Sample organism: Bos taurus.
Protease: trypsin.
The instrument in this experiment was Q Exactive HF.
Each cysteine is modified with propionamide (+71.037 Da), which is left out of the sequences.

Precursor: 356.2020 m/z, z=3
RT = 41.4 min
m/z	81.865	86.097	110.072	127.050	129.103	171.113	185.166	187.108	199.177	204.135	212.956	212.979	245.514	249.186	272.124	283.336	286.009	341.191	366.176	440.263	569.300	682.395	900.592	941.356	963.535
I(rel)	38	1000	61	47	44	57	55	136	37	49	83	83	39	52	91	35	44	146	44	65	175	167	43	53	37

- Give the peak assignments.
    204.135 y2 +GK
  341.191 y3 +H
  440.263 y4 +V
  569.300 y5 +E
  682.395 y6 +I
  171.113 b2 +LG
  129.103 y1-18
  187.108 y2-17
  272.124 int GDV
  366.176 int EVH
  86.097 imm(L/I)
  110.072 imm(H)

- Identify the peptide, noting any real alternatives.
  LGDVIEVHGK
Assignment confidence: 99%

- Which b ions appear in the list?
  b2.

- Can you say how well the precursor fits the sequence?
  By calculation the m/z is 356.2012, which means an error of +2.2 ppm.